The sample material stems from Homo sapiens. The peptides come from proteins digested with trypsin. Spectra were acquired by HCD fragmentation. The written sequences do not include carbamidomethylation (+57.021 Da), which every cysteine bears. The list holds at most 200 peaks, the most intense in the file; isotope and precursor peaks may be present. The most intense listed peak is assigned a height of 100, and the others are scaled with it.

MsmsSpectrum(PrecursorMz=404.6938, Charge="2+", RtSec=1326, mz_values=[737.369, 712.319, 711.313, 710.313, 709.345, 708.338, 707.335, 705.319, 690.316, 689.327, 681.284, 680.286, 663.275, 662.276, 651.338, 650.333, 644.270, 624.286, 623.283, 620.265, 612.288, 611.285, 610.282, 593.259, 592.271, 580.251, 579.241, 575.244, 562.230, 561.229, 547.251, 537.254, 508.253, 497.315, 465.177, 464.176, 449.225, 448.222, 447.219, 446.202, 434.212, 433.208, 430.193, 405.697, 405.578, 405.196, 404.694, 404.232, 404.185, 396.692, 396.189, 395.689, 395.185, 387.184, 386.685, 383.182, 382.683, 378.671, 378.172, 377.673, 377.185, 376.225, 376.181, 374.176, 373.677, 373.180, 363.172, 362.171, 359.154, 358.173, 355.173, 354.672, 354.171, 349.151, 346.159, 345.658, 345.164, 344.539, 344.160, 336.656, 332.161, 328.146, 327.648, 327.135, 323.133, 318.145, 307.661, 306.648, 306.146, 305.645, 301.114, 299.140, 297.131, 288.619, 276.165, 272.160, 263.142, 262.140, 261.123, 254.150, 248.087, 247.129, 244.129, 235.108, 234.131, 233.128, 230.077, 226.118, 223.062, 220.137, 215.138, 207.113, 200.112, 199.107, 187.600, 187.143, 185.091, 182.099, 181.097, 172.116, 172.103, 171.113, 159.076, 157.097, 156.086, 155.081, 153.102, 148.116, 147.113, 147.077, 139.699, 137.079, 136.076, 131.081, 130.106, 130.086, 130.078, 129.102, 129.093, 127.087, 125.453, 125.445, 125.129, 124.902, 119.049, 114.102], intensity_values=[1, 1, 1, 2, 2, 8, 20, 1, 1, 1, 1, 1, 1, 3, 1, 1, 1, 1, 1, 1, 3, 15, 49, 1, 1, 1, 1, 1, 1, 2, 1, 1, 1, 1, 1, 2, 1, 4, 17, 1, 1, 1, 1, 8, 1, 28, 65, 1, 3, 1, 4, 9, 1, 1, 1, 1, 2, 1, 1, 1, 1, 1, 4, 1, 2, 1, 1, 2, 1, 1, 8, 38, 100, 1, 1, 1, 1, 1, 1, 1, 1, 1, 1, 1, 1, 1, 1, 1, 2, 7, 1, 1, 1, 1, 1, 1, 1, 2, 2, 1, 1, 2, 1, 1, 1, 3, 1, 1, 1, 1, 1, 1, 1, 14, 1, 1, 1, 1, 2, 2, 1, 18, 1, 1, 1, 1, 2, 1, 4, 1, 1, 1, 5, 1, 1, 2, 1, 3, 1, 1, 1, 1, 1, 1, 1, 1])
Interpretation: TPYANDK, high, 99%
Molecular formula: C35H53N9O13; Monoisotopic mass: 807.3763 Da; Matched intensity: 92%; Bonds covered: 6 of 6; Protein match: Advillin (AVIL, O75366); Residues: 599-605; Measured neutral mass: 807.373 Da
Peak labels:
y6^2+: 354.171
parent^2+: 404.694
y5: 610.282
y6^2+ isotope: 354.672
parent^2+ isotope: 405.196
y6: 707.335
a2: 171.113
y4: 447.219
y5 isotope: 611.285
b2: 199.107
parent-H2O^2+: 395.689
y6^2+ 2nd isotope: 355.173
parent^2+ 2nd isotope: 405.697
y6 isotope: 708.338
y5^2+: 305.645
imm Y: 136.076
parent-H2O^2+ isotope: 396.189
y3: 376.181
y4 isotope: 448.222
y1: 147.113
y5 2nd isotope: 612.288
internal PY-CO: 233.128
y1-H2O: 129.102
b6: 662.276
y1-NH3: 130.086
internal PYAND: 561.229
b3: 362.171
internal YAND: 464.176
y2: 262.140
y5^2+ isotope: 306.146
internal PY: 261.123
b2-H2O: 181.097
y6 2nd isotope: 709.345
a2 isotope: 172.116
b2 isotope: 200.112
y3-NH3: 359.154
internal YA-CO: 207.113
internal YA: 235.108
b6 isotope: 663.275
parent-H2O^2+ 2nd isotope: 396.692
b4: 433.208
y3 isotope: 377.185
b3-H2O: 344.160
internal PYA: 332.161
internal PYAND isotope: 562.230
y5-NH3: 593.259
y6-NH3^2+: 345.658
y5-H2O: 592.271
y2-H2O: 244.129
y4-NH3: 430.193
internal PYAN: 446.202
internal PY-CO isotope: 234.131
b6-H2O: 644.270
internal YAN: 349.151
internal YAND isotope: 465.177
y6-H2O: 689.327
imm Y isotope: 137.079
y4 2nd isotope: 449.225
b3 isotope: 363.172
b5: 547.251
y5^2+ 2nd isotope: 306.648
internal AND: 301.114
y2 isotope: 263.142
y1 isotope: 148.116
y3-H2O: 358.173
b4 isotope: 434.212
y5-NH3^2+: 297.131
b2-H2O isotope: 182.099
y6-NH3^2+ isotope: 346.159
internal ND: 230.077
y1-H2O isotope: 130.106